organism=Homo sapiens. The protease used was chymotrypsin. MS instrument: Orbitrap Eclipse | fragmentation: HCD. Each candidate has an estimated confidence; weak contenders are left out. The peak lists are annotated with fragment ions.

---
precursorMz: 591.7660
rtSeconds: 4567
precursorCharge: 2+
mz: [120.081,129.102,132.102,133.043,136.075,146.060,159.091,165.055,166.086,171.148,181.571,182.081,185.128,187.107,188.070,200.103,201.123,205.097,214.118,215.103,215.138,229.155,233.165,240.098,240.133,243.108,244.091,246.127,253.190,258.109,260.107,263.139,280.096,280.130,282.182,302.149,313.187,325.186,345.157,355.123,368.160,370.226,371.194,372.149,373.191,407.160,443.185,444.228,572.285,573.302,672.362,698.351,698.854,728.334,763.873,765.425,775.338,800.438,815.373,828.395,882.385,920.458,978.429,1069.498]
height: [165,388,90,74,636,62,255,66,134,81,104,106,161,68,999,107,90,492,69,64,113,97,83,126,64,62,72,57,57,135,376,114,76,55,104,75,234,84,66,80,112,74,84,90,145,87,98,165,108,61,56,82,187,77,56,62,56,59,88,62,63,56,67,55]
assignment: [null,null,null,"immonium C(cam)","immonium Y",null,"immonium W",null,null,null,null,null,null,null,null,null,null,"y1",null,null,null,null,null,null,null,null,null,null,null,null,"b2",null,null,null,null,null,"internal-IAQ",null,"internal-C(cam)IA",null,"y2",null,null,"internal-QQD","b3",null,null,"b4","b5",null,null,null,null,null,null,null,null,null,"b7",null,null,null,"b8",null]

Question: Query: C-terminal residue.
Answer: W = tryptophan.

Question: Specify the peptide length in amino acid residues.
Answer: Number of residues: 9.

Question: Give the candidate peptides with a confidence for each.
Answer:
* VC(cam)IAQQDYW | 99%

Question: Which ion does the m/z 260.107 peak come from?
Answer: m/z 260.107 = b2; the first 2 residues (VC), charge 1+.

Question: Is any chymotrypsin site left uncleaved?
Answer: The count is 1, after Y8.

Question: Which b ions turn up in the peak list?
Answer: b2, b3, b4, b5, b7 and b8.